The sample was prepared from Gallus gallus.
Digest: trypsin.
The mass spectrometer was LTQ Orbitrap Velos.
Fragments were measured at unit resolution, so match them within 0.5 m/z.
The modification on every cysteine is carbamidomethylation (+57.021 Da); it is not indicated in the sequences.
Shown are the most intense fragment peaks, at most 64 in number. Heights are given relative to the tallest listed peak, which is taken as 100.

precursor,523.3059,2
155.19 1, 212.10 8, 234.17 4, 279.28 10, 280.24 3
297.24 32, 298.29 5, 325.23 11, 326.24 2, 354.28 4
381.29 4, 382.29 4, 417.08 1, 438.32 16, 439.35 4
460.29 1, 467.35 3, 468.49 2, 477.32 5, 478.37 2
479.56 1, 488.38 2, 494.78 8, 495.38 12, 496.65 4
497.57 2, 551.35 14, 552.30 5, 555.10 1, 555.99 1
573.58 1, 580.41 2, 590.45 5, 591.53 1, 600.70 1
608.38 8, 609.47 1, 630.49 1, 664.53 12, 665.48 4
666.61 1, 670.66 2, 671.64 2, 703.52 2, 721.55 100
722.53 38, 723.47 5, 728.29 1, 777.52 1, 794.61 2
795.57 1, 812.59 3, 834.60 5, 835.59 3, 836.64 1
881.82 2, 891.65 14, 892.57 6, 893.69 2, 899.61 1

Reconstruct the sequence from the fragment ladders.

In neutral form, the 2+ precursor at m/z 523.3059 has a mass of 1044.597 Da.

The y series is read from the C-terminus and starts from water plus a proton (19.018):
y2 234.17: +215.15 = a mass that would fit K/Q + S, or N + T
y3 381.29: +147.12 = F
y4 438.32: +57.03 = G
y5 551.35: +113.03 = L/I
y6 664.53: +113.18 = L/I
y7 721.55: +57.02 = G
y8 834.60: +113.05 = L/I
y9 891.65: +57.05 = G
From the last y ion to the intact peptide (MH+): 153.95 = a mass that would fit G + P

We read the b series from the N-terminus, starting from a proton (1.007):
b ion 212.10: +211.09 = a mass that would fit N + P
b ion 325.23: +113.13 = L/I
b ion 382.29: +57.06 = G
b ion 495.38: +113.09 = L/I
b ion 608.38: +113.00 = L/I
b ion 665.48: +57.10 = G
b ion 812.59: +147.11 = F
b ion 899.61: +87.02 = S
Between the last b ion and the whole peptide (MH+ - H2O): 127.98 = K/Q

These steps get as far as <gap 153.95>GLGLLGFS(K/Q), leaving the gaps open. Mass does not tell L from I, so L stands for either.

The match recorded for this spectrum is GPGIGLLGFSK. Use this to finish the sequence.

153.95 Da is GP, whose residues add up to 154.074.
Calculated mass 1044.597 Da; observed 1044.597 Da.

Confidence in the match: 0.99
Assignments: 234.17 y2 +SK, 381.29 y3 +F, 438.32 y4 +G, 551.35 y5 +L, 664.53 y6 +L, 721.55 y7 +G, 834.60 y8 +I, 891.65 y9 +G, 494.78 y10^2+ +P, 212.10 b3 +GPG, 325.23 b4 +I, 382.29 b5 +G, 495.38 b6 +L, 608.38 b7 +L, 665.48 b8 +G, 812.59 b9 +F, 899.61 b10 +S, 703.52 y7-18, 477.32 b6-18, 590.45 b7-18, 794.61 b9-18, 297.24 a4, 354.28 a5, 467.35 a6, 580.41 a7, 439.35 y4 13C, 552.30 y5 13C, 591.53 b7-18 13C, 609.47 b7 13C, 666.61 b8 13C, 722.53 y7 13C, 795.57 b9-18 13C, 835.59 y8 13C, 892.57 y9 13C